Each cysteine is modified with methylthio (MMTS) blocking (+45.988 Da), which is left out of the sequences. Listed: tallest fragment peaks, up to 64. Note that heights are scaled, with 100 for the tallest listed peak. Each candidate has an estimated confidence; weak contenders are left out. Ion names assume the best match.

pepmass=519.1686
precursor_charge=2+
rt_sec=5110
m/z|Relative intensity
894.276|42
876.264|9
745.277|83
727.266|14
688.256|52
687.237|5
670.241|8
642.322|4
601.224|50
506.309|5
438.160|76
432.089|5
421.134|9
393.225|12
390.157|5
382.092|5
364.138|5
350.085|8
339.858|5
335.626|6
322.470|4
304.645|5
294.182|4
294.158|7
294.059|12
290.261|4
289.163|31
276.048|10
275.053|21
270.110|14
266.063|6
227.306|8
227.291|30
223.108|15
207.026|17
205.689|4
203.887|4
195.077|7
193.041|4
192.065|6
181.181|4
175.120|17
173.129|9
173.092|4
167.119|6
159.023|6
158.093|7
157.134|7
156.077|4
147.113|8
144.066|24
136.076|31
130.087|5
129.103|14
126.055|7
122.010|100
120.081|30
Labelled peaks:
136.076	imm. Y
144.066	b1
158.093	y1-NH3
175.120	y1
207.026	int(CG)
275.053	b2-H2O
276.048	int(CGS-H2O)
289.163	y3
294.059	int(CGS)
335.626	y6-H2O++
350.085	b3
364.138	y7-H2O++
421.134	y4-NH3
438.160	y4
601.224	y5
670.241	y6-H2O
688.256	y6
727.266	y7-H2O
745.277	y7
876.264	y8-H2O
894.276	y8
Possible peptides:
#1 (+42.01)-TCGSYCGGR: 99%
Formula: C38H60N12O14S4 | Error: -0.8 ppm | Backbone bonds with an ion: 7 of 8 | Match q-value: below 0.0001 | Precursor neutral mass: 1036.323 Da

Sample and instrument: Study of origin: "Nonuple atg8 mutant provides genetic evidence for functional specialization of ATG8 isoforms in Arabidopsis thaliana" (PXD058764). The origin of the sample is Arabidopsis thaliana. Conditions of this sample: strain: Col-0; material: seedlings, 7-day-old; extract: streptavidin pull-down of biotinylated proteins, on-bead trypsin digest. Digestion of the proteins employed trypsin. Run on Orbitrap Exploris 480, fragmented with HCD.